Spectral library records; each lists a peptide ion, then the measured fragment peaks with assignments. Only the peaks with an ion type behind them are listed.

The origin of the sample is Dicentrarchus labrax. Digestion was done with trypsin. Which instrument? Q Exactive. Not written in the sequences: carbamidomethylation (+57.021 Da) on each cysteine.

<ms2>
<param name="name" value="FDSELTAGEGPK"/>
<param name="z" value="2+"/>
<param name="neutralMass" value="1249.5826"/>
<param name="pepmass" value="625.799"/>
<mass_to_charge>102.055 120.081 129.102 130.086 147.113 215.140 217.082 235.108 243.134 244.165 263.103 301.187 332.125 350.134 487.251 558.288 659.335 772.420 970.483 988.495 1103.518</mass_to_charge>
<i>10 100 76 11 12 7 13 14 6 5 39 26 6 9 19 28 60 41 8 23 8</i>
<ion>"imm(E)" "imm(F)" "y1-18" "y1-17" "y1" "internal LT" "internal SE" "a2" "internal EL" "y2" "b2" "y3" "b3-18" "b3" "y5" "y6" "y7" "y8" "y10-18" "y10" "y11"</ion>
</ms2>
Estimated confidence: 99%